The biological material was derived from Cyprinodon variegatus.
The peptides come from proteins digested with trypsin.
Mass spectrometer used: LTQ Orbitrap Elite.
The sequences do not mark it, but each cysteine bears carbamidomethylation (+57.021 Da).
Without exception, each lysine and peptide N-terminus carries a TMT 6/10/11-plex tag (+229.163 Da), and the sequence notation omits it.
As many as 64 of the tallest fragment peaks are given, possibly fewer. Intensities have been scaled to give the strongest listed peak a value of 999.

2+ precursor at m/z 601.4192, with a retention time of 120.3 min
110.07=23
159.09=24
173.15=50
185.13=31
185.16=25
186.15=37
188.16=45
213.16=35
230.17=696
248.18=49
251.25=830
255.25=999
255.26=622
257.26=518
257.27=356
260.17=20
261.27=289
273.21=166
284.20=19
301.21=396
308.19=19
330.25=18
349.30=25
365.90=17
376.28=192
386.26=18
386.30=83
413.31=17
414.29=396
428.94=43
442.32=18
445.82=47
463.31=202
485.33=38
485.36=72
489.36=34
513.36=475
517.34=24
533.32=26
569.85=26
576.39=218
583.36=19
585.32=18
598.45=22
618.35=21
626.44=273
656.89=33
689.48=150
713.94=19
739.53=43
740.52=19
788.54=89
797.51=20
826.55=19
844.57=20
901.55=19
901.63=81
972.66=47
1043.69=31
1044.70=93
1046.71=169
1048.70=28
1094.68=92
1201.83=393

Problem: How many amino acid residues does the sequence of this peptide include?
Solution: Length: 7 residues.

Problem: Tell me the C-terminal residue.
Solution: Lysine, written K.

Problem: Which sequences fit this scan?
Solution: ALVILSK
Match confidence: 99%

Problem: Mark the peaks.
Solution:
- 230.17: whole tag
- 273.21: a1
- 301.21: b1
- 376.28: y1
- 386.26: y5-NH3++
- 386.30: a2
- 414.29: b2
- 463.31: y2
- 485.36: a3
- 513.36: b3
- 576.39: y3
- 598.45: a4
- 626.44: b4
- 689.48: y4
- 739.53: b5
- 788.54: y5
- 826.55: b6
- 901.63: y6
- 1201.83: prec

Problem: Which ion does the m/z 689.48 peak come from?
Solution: m/z 689.48 corresponds to y4, i.e. the last 4 residues (ILSK), charge 1+.

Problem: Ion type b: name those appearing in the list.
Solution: b1, b2, b3, b4, b5 and b6.

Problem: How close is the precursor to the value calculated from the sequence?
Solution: Calculated m/z: 601.4178; error: +2.3 ppm.